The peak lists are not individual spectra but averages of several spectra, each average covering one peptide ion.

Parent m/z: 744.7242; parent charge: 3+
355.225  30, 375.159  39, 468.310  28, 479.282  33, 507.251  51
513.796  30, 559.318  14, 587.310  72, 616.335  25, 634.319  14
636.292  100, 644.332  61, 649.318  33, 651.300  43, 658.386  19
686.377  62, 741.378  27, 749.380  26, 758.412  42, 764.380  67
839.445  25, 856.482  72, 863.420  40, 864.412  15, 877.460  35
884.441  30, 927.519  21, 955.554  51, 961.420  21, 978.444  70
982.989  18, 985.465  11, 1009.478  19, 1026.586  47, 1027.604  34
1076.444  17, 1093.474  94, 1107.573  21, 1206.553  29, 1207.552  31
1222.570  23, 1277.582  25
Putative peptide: VGIPNYLVVALDDNIESLC[Carbamidomethyl]K - firm
Modifications: carbamidomethylation on C19; Calculated mass: 2231.1508 Da; Intensity explained: 64%; Cleavages seen: 10 of 19; Residues the ladder does not order: V1-Y6, L7-V8, S17-K20
Peak identities: 507.251 y_4, 636.292 y_5, 749.380 y_6, 863.420 y_7, 978.444 y_8, 1093.474 y_9, 1206.553 y_10, 1277.582 y_11, 644.332 b_6, 856.482 b_8, 955.554 b_9, 1026.586 b_10, 961.420 y_8-NH3, 1076.444 y_9-NH3, 839.445 b_8-NH3, 616.335 a_6, 375.159 internal PNY, 587.310 internal PNYLV, 686.377 internal PNYLVV, 864.412 y_7 13C, 1027.604 b_10 13C, 1207.552 y_10 13C

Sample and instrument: The sample derives from Zea mays. Method used for fragmentation: CID.